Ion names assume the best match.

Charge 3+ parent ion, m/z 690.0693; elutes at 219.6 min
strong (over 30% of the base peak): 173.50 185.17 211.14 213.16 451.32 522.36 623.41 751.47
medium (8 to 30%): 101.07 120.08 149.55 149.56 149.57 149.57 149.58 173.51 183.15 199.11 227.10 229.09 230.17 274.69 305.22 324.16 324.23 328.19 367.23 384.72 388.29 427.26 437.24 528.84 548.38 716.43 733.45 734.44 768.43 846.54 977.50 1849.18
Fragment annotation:
y1: 451.32
y3: 623.41
y2: 522.36
b2: 213.16
a2: 185.17
int(PL): 211.14
y4: 751.47
int(PL-CO): 183.15
int(PE): 227.10
y4-NH3: 734.44
b7: 768.43
int(LVD): 328.19
y7-H2O++: 528.84
cleaved tag: 305.22
b4: 427.26
y4-H2O++: 367.23
int(PE-CO): 199.11
int(PEP): 324.16
y5-H2O: 846.54
y4-H2O: 733.45
int(PLI): 324.23
int(PEPL): 437.24
b9-NH3: 977.50
Q immonium: 101.07
int(NN): 229.09
Best hit: VLVDINNPEPLIQTAK[+304.2071] - very likely, 90%
Precursor mass error: -1.9 ppm | Explained intensity: 71% | Source protein: T-complex protein 1 subunit epsilon (Cct5, P80316) | Taxon: Mus musculus | Observed mass: 2067.186 Da | Order taken from the database: V1-L2, V3-D4, I5-N7, P8-I12

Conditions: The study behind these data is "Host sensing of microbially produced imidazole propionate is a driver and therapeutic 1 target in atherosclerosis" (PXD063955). Sampled organism(s): Mus musculus. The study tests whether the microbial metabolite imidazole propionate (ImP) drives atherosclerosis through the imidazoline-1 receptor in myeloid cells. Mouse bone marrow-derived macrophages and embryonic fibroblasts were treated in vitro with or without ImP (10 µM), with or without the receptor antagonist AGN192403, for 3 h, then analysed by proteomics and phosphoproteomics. Enzyme used for proteolysis: trypsin. Spectra from Orbitrap Fusion, fragmentation method HCD.